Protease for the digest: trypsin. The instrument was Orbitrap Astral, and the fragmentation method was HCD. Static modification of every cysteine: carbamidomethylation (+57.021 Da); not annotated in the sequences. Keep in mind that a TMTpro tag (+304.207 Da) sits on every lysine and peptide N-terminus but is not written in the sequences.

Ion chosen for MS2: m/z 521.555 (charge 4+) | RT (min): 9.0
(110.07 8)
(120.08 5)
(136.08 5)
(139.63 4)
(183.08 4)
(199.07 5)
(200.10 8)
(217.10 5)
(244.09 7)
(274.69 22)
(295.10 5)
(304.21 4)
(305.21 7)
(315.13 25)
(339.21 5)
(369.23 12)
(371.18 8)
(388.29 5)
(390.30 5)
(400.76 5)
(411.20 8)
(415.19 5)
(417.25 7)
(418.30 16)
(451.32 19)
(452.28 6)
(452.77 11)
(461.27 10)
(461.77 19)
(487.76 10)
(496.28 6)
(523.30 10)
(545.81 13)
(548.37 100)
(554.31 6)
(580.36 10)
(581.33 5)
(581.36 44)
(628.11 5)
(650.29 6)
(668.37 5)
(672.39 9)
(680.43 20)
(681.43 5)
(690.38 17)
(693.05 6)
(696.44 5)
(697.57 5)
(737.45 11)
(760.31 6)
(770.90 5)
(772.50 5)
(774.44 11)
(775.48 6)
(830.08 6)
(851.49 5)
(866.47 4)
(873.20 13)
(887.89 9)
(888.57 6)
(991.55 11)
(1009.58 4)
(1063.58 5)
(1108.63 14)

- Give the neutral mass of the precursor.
  Subtract 1.00728 from the m/z and multiply the result by 4: 2082.191 Da.

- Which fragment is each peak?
  136.08 -> immonium Y, 200.10 -> AQ internal, 244.09 -> QD internal, 274.69 -> y(2)++, 305.21 -> tag ion, 315.13 -> AQD internal, 390.30 -> a(1)+, 418.30 -> b(1)+, 451.32 -> y(1)+, 452.77 -> y(5)++, 548.37 -> y(2)+, 581.36 -> b(2)+, 680.43 -> b(3)+, 737.45 -> b(4)+, 851.49 -> b(5)+, 991.55 -> b(7)-H2O+, 1108.63 -> b(8)+

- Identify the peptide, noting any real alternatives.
  IYVGNASVAQDIPK, 99%

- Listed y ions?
  y1, y2 and y5.